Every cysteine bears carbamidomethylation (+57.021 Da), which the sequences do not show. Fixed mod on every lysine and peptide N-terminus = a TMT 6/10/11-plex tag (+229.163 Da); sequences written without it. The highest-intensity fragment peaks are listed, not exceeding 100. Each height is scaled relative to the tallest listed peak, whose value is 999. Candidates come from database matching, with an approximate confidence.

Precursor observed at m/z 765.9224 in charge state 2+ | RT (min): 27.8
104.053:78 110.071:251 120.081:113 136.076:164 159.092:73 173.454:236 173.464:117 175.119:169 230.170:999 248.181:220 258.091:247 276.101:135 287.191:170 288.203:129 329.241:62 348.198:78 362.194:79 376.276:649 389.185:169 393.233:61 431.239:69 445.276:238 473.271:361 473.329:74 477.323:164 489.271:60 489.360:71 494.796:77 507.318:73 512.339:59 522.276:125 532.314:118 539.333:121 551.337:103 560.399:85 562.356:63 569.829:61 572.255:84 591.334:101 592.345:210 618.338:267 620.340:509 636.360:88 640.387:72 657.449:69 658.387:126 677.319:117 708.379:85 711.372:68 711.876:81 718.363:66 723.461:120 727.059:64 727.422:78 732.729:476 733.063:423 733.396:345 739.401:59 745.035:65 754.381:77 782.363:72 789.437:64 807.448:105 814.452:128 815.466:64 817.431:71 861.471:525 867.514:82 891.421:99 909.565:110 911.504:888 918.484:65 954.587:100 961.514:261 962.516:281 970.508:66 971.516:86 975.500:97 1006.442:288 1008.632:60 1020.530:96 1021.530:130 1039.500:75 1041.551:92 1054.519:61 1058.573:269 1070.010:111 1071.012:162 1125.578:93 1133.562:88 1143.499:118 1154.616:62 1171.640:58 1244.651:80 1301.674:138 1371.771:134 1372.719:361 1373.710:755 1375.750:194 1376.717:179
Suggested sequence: GWFPSSYTK (99%)
Theoretical neutral mass: 1529.8284 Da
Matched intensity: 32%
From protein: BAR/IMD domain-containing adapter protein 2-like 1 (BAIAP2L1, Q9UHR4)
Position in protein: 390-398
Species: Homo sapiens
Ions assigned:
- 230.17: intact tag
- 911.50: y(6)
- 376.28: y(1)
- 620.34: b(3)
- 473.27: b(2)
- 1058.57: y(7)
- 445.28: a(2)
- 592.35: a(3)
- 287.19: b(1)
- 136.08: imm Y
- 477.32: y(2)
- 814.45: y(5)
- 120.08: imm F
- 1041.55: y(7)-NH3
- 1244.65: y(8)
- 727.42: y(4)
- 159.09: imm W
- 640.39: y(3)
- 1054.52: b(7)
Probable second peptide in the scan: YEVSVYALK [z=2] - y(2) 489.36, b(2) 522.28, y(3) 560.40, b(4) 708.38, y(4) 723.46, b(5) 807.45, y(6) 909.57, b(6) 970.51, y(7) 1008.63

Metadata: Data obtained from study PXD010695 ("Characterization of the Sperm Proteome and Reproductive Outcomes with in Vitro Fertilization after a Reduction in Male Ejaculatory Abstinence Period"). The sample was prepared from Homo sapiens. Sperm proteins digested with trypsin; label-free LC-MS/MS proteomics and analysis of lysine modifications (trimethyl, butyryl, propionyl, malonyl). Conditions of this sample: material: sperm from semen; clinical group: normal. The protein sample was treated with trypsin for digestion. MS/MS on Orbitrap Fusion, fragmentation by HCD.